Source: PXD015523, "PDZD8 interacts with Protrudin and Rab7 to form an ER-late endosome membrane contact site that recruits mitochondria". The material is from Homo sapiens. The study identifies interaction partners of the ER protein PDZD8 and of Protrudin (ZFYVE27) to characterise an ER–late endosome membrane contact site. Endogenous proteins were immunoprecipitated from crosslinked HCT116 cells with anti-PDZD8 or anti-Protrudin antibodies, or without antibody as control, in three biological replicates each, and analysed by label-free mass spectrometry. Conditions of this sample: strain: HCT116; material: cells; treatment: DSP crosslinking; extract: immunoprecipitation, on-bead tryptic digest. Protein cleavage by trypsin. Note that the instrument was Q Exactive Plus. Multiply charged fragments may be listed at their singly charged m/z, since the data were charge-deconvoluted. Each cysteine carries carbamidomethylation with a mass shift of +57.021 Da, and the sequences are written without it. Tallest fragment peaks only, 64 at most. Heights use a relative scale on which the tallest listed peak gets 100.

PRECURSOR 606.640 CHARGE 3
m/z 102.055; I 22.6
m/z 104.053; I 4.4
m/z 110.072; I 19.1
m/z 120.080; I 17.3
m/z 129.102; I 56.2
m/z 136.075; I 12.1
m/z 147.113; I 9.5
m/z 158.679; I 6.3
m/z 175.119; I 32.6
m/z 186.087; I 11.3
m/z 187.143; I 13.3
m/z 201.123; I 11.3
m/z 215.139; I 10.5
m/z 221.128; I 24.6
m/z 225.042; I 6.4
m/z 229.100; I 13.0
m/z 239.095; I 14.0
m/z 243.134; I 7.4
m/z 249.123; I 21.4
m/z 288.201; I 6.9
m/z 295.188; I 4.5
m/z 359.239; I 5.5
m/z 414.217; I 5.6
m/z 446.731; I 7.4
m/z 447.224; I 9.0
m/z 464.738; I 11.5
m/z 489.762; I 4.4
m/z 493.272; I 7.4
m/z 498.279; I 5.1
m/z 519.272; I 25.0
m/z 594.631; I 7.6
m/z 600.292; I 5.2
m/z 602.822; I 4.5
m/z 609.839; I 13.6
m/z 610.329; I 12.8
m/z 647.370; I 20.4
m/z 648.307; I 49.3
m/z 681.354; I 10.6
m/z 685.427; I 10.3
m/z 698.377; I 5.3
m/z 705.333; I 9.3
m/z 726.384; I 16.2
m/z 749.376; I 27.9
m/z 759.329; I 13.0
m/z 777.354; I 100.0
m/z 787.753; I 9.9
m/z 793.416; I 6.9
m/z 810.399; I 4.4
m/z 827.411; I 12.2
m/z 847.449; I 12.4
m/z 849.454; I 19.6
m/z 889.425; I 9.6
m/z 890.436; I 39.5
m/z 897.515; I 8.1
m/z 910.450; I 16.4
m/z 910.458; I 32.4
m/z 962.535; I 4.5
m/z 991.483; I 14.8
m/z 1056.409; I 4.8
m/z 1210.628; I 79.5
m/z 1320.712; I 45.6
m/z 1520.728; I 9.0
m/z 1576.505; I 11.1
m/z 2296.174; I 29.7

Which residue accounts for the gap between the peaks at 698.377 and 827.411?
A gap of 129.034 fits glutamate (E), residue mass 129.043.

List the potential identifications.
1) QGKLEAAETLEECALR (confidence 0.99)

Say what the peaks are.
y1 +R = 175.119; y2 +L = 288.201; y3 +A = 359.239; y4 +C = 519.272; y5 +E = 648.307; y6 +E = 777.354; y7 +L = 890.436; y8 +T = 991.483; b2 +QG = 186.087; b7 = 698.377; b8 +E = 827.411; b8²⁺ = 414.217; b9²⁺ +T = 464.738; b7-NH3 = 681.354; b8-NH3 = 810.399; b9-H2O = 910.458; immonium E = 102.055

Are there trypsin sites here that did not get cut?
1 skipped, after K3.

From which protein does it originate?
Kinesin light chain 4 (KLC4, Q9NSK0), residues 477 to 492.